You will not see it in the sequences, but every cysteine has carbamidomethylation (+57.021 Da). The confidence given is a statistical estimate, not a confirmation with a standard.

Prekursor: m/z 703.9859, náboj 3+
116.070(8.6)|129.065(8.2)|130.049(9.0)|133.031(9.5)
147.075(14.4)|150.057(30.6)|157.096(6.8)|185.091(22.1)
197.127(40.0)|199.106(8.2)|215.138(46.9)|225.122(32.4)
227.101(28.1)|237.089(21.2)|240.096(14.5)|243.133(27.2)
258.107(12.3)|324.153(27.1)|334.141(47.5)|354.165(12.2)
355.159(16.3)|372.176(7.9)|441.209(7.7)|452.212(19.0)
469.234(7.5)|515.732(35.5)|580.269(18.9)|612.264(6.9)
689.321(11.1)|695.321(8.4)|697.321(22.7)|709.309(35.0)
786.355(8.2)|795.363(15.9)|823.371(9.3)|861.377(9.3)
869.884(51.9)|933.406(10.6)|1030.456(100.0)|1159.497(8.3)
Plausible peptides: {"ELEPPEQQEPGERQEPSM": "99%"}
Mods: none | Error: +1.8 ppm
Annotation:
mz,ion
150.057,y1
157.096,int. PS-CO
185.091,int. PS
199.106,int. EP-CO
215.138,a2
225.122,b2-H2O
227.101,int. EP
237.089,y2
240.096,int. EQ-H2O
243.133,b2
258.107,int. EQ
324.153,int. EPP
334.141,y3
354.165,b3-H2O
355.159,int. PEQ
372.176,b3
452.212,int. PPEQ
515.732,y9(2+)
580.269,int. PPEQQ
695.321,b6
697.321,int. PGERQE
709.309,int. PPEQQE
823.371,b7
861.377,y15-NH3(2+)
869.884,y15(2+)
933.406,y8
1030.456,y9
1159.497,y10

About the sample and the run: Origin (species): Homo sapiens. Sample conditions: material: urine; clinical group: healthy; extract: endogenous peptide fraction (ultrafiltrate); fraction: fraction 6; method: LC-MS/MS, Q Exactive. Fragmentation was carried out by HCD.